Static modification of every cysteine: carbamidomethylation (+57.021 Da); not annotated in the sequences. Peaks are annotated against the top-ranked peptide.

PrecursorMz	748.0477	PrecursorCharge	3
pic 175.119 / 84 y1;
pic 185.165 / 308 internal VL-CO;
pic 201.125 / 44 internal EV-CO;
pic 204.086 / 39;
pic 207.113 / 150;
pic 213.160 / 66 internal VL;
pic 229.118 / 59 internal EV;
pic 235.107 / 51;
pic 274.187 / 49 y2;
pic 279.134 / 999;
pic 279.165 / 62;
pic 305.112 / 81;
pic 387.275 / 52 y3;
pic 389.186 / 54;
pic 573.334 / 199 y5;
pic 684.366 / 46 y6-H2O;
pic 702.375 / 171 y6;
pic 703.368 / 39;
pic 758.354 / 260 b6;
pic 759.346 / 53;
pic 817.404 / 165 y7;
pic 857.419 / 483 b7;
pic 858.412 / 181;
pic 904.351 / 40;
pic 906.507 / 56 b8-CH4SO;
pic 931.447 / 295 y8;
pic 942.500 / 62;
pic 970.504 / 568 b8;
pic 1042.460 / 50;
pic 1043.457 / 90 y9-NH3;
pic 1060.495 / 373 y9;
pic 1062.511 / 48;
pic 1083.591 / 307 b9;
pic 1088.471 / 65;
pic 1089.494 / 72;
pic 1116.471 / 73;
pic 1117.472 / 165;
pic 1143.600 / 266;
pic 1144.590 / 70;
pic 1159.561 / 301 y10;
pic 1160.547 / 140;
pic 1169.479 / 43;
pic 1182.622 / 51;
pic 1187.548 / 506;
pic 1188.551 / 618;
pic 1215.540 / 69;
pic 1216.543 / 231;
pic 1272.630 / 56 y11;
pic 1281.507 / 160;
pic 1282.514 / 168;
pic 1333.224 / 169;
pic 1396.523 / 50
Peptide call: M[Oxidation]VRPEEVLIVENDEGEIVR
Confidence: probable, 90%
Competing matches: n/a
Molecular formula: C95H160N26O34S
Error: -4.4 ppm
Share of listed intensity explained: 46%
Backbone bonds with an ion: 12 of 18
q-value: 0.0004
Species: Sordaria macrospora
Precursor neutral mass: 2241.121 Da

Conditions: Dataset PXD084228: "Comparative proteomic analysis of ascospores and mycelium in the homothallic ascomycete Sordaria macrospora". organism=Sordaria macrospora. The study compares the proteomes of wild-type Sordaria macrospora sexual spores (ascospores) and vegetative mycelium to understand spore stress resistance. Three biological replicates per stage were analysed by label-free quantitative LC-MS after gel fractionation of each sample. The digestion used trypsin. Data were collected with HCD fragmentation on Q Exactive HF.